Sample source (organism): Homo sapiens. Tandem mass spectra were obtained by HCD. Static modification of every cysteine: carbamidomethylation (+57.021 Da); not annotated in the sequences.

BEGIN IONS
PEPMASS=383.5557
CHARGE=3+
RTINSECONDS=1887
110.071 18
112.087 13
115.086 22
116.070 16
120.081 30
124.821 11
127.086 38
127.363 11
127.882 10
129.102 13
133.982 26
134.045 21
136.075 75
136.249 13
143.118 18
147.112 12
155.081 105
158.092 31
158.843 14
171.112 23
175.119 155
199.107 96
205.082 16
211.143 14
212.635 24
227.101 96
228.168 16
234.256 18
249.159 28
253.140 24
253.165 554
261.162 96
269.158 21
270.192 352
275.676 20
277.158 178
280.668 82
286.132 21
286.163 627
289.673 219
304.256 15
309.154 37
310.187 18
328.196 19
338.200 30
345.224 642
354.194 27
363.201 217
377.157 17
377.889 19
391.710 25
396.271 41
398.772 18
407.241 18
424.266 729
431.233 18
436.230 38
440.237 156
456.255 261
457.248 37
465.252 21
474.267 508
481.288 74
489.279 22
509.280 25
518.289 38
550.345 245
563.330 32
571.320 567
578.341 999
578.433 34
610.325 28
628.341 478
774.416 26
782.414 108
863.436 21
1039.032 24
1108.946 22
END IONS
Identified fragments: 112.09 [imm(R-NH3)], 127.09 [b2-NH3++], 143.12 [internal GL-CO], 155.08 [internal PG], 158.09 [y1-NH3+], 171.11 [internal GL], 175.12 [y1+], 199.11 [internal PE-CO], 212.64 [b4++], 227.10 [internal PE], 253.17 [b2-NH3+], 261.16 [b5++], 270.19 [b2+], 277.16 [y5-H2O++], 280.67 [b6-H2O++], 286.16 [y5++], 289.67 [b6++], 309.15 [internal PGPG], 328.20 [y3-NH3+], 338.20 [b7++], 345.22 [y3+], 354.19 [y7-H2O++], 363.20 [y7++], 391.71 [y8++], 396.27 [a4+], 407.24 [b4-NH3+], 424.27 [b4+], 431.23 [b9++], 440.24 [y9++], 456.26 [y4-H2O+], 474.27 [y4+], 509.28 [y10-H2O++], 518.29 [y10++], 550.35 [a6+], 571.32 [y5+], 578.34 [b6+], 610.33 [y6-H2O+], 628.34 [y6+], 782.41 [y8+]
Possible identities:
  LRPGPGPEGLR (prob. 99%)
Mods: none; Molecular formula: C50H85N17O14; Calculated mass: 1147.6462 Da; Precursor mass error: -0.8 ppm; Bond coverage: 10 of 10; Protein: NF-kappa-B inhibitor delta (NFKBID, Q8NI38); Species: Homo sapiens; Precursor neutral mass: 1147.645 Da